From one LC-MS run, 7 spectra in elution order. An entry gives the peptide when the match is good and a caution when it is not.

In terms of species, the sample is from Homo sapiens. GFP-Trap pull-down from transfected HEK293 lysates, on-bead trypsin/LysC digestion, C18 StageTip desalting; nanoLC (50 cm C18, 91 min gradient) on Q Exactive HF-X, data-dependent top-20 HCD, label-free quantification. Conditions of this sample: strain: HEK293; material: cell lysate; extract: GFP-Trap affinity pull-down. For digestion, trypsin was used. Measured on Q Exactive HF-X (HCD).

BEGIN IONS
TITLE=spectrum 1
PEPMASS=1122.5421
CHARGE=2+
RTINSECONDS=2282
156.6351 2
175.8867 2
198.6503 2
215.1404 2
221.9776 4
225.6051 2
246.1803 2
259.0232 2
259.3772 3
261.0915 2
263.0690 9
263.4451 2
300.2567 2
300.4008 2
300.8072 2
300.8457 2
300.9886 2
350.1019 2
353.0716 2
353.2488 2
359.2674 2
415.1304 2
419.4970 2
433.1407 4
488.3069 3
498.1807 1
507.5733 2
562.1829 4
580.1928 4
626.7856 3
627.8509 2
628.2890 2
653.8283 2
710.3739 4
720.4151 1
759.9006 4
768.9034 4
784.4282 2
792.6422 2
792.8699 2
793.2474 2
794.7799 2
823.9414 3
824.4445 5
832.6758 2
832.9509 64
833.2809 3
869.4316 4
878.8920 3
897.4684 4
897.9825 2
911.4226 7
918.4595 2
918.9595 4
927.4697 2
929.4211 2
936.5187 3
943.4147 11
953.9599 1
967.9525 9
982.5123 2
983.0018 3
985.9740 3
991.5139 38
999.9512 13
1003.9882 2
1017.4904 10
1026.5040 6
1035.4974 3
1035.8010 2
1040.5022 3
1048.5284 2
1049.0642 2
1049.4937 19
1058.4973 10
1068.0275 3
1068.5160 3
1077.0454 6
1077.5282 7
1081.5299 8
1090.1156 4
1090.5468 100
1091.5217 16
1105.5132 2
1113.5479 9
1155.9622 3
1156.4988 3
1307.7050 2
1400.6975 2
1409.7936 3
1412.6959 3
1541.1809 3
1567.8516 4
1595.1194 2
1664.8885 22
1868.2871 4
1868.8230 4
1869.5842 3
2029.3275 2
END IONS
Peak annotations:
y2 +VK 246.18
y3 +I 359.27
y4 +E 488.31
y7 +RYE 936.52
y12 1567.85
y12^2+ 784.43
y13 +P 1664.89
y13^2+ 832.95
y14^2+ +E 897.47
y16^2+ +ST 991.51
b2 +M[+15.9949]D 263.07
b3 +S 350.10
b5 +TE 580.19
b14^2+ 878.89
b15^2+ +E 943.41
b16^2+ +I 999.95
b17^2+ +V 1049.49
y13-H2O^2+ 823.94
y13-NH3^2+ 824.44
y16-H2O^2+ 982.51
y16-NH3^2+ 983.00
b4-H2O 433.14
b5-H2O 562.18
b15-NH3 1868.82
b17-H2O^2+ 1040.50
p-CH4SO^2+ 1090.55
p-H2O^2+ 1113.55
First choice: M[+15.9949]DSTEPPYSQK[+28.0313]RYEEIVK
P(correct): 75%
Alternative assignments: M[+15.9949]DSTEPPYSQKR[+28.0313]YEEIVK (confidence 10%)
Too few site-determining ions to place the modification firmly.
Observed mass: 2243.070 Da

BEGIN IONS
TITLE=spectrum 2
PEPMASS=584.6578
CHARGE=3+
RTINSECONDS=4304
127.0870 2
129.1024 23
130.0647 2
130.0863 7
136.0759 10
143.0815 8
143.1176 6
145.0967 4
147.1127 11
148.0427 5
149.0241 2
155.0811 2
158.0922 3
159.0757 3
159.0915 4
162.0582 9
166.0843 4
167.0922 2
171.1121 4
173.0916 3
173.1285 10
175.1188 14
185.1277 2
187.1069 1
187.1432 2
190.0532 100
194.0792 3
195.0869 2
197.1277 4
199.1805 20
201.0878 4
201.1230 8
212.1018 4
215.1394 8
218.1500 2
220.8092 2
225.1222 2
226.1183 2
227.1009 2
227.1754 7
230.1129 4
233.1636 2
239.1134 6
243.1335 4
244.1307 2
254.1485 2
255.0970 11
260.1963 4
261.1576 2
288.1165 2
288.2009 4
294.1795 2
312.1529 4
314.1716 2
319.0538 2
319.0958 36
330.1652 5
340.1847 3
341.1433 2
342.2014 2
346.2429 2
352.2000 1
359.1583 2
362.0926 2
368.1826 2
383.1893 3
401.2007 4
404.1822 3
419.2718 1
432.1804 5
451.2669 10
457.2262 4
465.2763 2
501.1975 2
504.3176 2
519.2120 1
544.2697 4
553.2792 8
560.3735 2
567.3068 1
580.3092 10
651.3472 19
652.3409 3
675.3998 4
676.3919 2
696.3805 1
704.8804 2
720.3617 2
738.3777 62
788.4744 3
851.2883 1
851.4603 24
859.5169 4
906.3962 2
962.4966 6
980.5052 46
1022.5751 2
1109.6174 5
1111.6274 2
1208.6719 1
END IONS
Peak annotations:
y1 +K 147.11
y2 +A 218.15
y3 +K 346.24
y5 +TL 560.37
y6 +D 675.40
y7 +I 788.47
y8 +A 859.52
y9 +Y 1022.58
y10 +S 1109.62
y11 +V 1208.67
y13^2+ +EA 704.88
b2 +AA 143.08
b3 +S 230.11
y1-H2O 129.10
y1-NH3 130.09
y2-NH3 201.12
y13-NH3^2+ 696.38
b3-H2O 212.10
imm. Y 136.08
First choice: AASLEAVSYAIDTLKAK picked at isotope +1
P(correct): 90%
Alternative assignments: nothing close
Calculated mass: 1749.9513 Da | Bonds covered: 13 of 16 | Protein's organism: Homo sapiens | Observed mass: 1750.952 Da (M+1 peak)

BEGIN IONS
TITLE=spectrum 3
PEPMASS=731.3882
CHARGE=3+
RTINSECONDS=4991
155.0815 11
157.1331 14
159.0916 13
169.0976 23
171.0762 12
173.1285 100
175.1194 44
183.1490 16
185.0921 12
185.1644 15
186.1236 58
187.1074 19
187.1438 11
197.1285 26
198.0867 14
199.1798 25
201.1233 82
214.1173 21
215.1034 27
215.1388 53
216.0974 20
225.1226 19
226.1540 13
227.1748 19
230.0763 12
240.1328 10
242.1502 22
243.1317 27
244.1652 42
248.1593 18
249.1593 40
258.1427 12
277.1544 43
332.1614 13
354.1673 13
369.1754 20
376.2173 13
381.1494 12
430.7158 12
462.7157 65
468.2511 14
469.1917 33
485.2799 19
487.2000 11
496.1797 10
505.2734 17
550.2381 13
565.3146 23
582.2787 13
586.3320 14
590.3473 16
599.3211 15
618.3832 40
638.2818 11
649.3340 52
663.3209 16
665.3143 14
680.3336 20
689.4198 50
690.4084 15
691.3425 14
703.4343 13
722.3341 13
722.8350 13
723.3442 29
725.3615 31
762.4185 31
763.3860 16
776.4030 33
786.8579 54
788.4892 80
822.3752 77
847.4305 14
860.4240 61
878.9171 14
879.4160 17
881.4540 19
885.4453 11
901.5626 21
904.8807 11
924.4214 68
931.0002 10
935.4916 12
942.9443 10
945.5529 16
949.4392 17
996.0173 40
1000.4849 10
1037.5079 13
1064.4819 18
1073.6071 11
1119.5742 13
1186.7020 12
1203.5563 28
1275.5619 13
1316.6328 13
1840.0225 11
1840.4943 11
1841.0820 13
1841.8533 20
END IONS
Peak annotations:
y7 649.33
y8 +L 762.42
y19^2+ 996.02
b2 +TV 201.12
b3 +M 332.16
b11 1203.56
b12 +I 1316.63
a2 173.13
First choice: TVMVGDRLDTDILLGATCGLK picked at isotope +1
P(correct): 55%
Alternative assignments: nothing close
Observed mass: 2191.143 Da (M+1 peak)

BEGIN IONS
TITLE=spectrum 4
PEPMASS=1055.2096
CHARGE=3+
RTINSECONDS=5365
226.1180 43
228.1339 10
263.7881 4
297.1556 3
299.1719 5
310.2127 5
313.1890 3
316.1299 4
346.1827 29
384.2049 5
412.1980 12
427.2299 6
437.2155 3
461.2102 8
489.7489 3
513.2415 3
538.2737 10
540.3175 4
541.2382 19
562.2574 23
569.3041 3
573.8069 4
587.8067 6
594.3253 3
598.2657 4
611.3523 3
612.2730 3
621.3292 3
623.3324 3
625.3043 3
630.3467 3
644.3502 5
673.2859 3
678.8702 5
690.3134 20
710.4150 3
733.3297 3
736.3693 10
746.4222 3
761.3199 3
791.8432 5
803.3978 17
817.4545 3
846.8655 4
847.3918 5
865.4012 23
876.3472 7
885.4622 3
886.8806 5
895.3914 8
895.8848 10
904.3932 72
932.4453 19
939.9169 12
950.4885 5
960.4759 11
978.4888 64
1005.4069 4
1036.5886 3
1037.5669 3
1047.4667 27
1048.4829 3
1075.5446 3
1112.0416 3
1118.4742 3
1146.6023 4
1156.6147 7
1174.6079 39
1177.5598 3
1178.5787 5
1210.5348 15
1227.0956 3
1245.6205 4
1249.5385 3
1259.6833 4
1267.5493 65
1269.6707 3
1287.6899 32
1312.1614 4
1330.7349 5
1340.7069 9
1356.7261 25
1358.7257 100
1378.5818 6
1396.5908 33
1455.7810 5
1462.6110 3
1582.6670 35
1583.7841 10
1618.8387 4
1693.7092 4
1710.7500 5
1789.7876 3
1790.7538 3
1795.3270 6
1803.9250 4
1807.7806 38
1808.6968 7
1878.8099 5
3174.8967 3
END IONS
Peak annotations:
y11 1259.68
y11^2+ 630.35
y12 +P 1356.73
y12^2+ 678.87
y13 +V 1455.78
y14 +Y 1618.84
y17 +GGA 1803.93
y22^2+ 1112.04
y23^2+ +M 1177.56
y24^2+ +V 1227.10
y26^2+ +AV 1312.16
b2 +NI 228.13
b3 +A 299.17
b4 +Q 427.23
b5 +I 540.32
b6 +A 611.35
b7 +V 710.42
y11-H2O^2+ 621.33
b6-NH3 594.33
First choice: NIAQIAVVMGSCTAGGAYVPAMADENIIVRK picked at isotope +1
P(correct): 90%
Alternative assignments: nothing close
Calculated mass: 3161.6035 Da | Bonds covered: 13 of 30 | Protein's organism: Homo sapiens | Observed mass: 3162.607 Da (M+1 peak)

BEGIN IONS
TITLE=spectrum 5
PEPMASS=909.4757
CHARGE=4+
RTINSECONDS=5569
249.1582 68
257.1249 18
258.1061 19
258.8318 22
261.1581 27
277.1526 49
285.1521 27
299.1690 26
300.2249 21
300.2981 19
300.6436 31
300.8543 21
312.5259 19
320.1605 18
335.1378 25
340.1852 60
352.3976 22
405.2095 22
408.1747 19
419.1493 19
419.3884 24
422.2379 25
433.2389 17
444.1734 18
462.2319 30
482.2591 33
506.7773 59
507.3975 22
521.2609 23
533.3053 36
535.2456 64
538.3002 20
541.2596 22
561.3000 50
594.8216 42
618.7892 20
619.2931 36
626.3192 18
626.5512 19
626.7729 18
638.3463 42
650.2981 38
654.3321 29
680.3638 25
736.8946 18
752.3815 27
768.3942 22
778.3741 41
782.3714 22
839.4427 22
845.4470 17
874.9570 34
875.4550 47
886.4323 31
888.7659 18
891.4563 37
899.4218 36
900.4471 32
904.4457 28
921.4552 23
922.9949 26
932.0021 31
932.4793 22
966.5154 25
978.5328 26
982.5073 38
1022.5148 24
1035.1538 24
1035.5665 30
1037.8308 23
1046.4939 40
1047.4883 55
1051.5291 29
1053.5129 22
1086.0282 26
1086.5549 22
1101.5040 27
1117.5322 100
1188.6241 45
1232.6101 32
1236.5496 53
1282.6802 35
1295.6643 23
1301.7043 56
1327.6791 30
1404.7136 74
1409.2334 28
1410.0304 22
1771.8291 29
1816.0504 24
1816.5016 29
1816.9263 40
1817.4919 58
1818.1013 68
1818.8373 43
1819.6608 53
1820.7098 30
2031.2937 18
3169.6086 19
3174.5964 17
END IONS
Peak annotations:
y4 482.26
y6 +GV 638.35
y7 +N 752.38
y8 +M[+15.9949] 899.42
y9 +F 1046.49
y10 +A 1117.53
y16 1771.83
y16^2+ 886.43
b2 +YL 277.15
b3 +Q 405.21
b4 +G 462.23
b5 +V 561.30
b12 1327.68
b16^2+ 839.44
b17^2+ +A 874.96
b18-NH3^2+ 922.99
a2 249.16
a5 533.31
p-H2O^4+ 904.45
p^2+ 1816.93
QGV internal 285.15
LQG internal 299.17
PLE internal 340.19
PPGVA internal 422.24
b17^2+ isotope 875.46
y9 isotope 1047.49
First choice: YLQGVPEGVRDLPPGVALPLESN[+0.9840]LAFM[+15.9949]NGVSFTK picked at isotope +2
P(correct): 55%
Alternative assignments: YLQGVPEGVRDLPPGVALPLESNLAFM[+15.9949]NGVSFTK picked at isotope +3 (confidence 35%)
Either deamidation, or the instrument picked a heavier isotope.
Protein's organism: Homo sapiens | Observed mass: 3633.874 Da (M+2 peak)

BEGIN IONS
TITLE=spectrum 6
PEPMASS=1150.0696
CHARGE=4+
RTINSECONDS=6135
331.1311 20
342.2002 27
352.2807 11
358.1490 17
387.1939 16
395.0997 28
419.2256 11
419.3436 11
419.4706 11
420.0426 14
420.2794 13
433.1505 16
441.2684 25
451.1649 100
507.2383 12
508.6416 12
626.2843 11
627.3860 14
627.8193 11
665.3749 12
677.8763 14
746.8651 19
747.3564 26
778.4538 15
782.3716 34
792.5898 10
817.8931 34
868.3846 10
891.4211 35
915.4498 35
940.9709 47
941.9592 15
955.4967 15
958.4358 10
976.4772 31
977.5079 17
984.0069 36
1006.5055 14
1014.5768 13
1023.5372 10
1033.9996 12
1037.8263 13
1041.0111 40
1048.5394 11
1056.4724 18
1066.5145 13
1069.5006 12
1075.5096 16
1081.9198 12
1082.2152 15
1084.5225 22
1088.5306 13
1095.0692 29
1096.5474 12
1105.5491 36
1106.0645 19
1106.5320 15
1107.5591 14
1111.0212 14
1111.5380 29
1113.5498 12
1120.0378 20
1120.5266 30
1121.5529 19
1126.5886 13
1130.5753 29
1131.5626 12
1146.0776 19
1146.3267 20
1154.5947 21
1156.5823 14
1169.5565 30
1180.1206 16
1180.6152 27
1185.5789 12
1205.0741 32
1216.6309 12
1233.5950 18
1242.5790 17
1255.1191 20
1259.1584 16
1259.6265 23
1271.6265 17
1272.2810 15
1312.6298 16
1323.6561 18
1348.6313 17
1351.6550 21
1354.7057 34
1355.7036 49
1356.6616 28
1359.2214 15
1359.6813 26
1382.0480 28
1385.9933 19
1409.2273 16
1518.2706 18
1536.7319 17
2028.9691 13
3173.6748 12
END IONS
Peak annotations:
y8 915.45
y12 1354.71
y12^2+ 677.88
y17^2+ 955.50
y18^2+ +G 984.01
y19^2+ +Q[+0.9840] 1048.54
y20^2+ +N 1105.55
y33^3+ 1271.63
y36^3+ +LDD 1385.99
b3 +LVE 342.20
b4 +V 441.27
y20-H2O^2+ 1096.55
y21-H2O^2+ 1146.08
b9-H2O 977.51
b10-H2O 1106.53
b14-H2O^2+ 817.89
b15-H2O^2+ 891.42
b20-NH3^2+ 1185.58
b21-NH3^2+ 1242.58
y12 isotope 1355.70
First choice: LVEVLDDPNEDHLYM[+15.9949]VFELVNQ[+0.9840]GPVMEVPTLKPLSEDQAR picked at isotope +1
P(correct): 30%
Alternative assignments: LVEVLDDPNEDHLYM[+15.9949]VFELVN[+0.9840]QGPVMEVPTLKPLSEDQAR picked at isotope +1 (confidence 15%); LVEVLDDPN[+0.9840]EDHLYM[+15.9949]VFELVNQGPVMEVPTLKPLSEDQAR picked at isotope +1 (confidence 5%); LVEVLDDPNEDHLYM[+15.9949]VFELVNQGPVMEVPTLKPLSEDQAR picked at isotope +2 (confidence 5%)
Either deamidation, or the instrument picked a heavier isotope.
Observed mass: 4596.249 Da (M+1 peak)

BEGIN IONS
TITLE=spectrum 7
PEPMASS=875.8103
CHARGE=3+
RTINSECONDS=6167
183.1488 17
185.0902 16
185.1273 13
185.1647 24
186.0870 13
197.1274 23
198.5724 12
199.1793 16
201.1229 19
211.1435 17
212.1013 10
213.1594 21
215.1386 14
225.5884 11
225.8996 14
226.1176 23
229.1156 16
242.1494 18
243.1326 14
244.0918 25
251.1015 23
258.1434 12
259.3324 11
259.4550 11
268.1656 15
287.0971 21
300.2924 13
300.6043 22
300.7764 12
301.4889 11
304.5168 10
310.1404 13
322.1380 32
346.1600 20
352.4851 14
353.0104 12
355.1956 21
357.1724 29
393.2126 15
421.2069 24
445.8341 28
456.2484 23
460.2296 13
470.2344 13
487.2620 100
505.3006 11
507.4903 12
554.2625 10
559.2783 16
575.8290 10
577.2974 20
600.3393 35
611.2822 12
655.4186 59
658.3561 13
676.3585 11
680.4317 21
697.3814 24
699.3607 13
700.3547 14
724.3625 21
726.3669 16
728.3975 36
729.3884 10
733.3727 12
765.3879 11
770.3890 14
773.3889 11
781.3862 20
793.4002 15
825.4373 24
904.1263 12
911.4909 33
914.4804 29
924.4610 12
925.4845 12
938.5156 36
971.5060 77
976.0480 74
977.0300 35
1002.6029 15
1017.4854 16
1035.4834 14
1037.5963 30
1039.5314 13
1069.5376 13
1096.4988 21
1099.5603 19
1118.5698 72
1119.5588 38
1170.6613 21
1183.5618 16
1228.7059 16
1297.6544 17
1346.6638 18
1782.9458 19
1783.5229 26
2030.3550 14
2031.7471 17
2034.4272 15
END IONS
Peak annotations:
y4 487.26
y5 +L 600.34
y6 +Q 728.40
y7 +W 914.48
y8 +G 971.51
y9 +F 1118.57
y11 +DI 1346.66
b2 +SP 185.09
b8 726.37
b9 +V 825.44
b10 +I 938.52
b11 +V 1037.60
b12^2+ +I 575.83
b14^2+ +QD 697.38
y4-NH3 470.23
y15-NH3 1782.95
y17-NH3^2+ 977.03
DAG internal 244.09
IQD internal 357.17
First choice: SPVDAGKAVIVIQDIFGWQLPNTR picked at isotope +1
P(correct): 99%
Alternative assignments: nothing close
Calculated mass: 2623.4122 Da | Bonds covered: 14 of 23 | Protein's organism: Homo sapiens | Observed mass: 2624.409 Da (M+1 peak)